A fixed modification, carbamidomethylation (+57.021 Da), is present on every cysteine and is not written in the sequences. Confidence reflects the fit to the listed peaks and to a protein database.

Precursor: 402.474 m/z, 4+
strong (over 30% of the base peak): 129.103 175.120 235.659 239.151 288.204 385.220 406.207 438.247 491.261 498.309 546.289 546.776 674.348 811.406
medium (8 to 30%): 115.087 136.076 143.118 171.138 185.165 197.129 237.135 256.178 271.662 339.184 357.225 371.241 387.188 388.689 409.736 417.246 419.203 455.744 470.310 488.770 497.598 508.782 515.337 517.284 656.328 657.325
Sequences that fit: {"VRELQAVHQEELR": "confident"}
Modifications: none
Elemental formula: C68H115N23O22
Share of listed intensity explained: 59%
Backbone bonds with an ion: 11 of 12
Residues whose order the peaks leave open: V1-R2
Fragment matches:
  175.120 y_1
  237.135 internal-VH
  239.151 b_2-NH3
  256.178 b_2
  288.204 y_2
  357.225 a_3
  385.220 b_3
  406.207 y_6++
  417.246 y_3
  455.744 y_7++
  470.310 a_4
  491.261 y_8++
  498.309 b_4
  546.289 y_4
  546.776 y_9-NH3++
  657.325 y_5-NH3
  674.348 y_5
  811.406 y_6

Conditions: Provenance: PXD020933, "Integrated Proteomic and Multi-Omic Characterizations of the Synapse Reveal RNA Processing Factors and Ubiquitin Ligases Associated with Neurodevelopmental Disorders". Species in the dataset: Homo sapiens and Mus musculus. The study maps the composition of the excitatory synapse by proteomics of postsynaptic density (PSD) preparations from human iPSC-derived induced neurons and third-trimester fetal human cortex. It also maps the interactors of the neurodevelopmental disorder proteins CUL3 and DDX3X by immunoprecipitation from adult mouse cortex, with IgG as control. Conditions of this sample: material: cortex; genotype: wild type; treatment: immunoprecipitation with anti-CUL3; time: adult; extract: immunoprecipitate. Cleavage enzyme: trypsin. The measurements used Q Exactive as the mass spectrometer and HCD for fragmentation.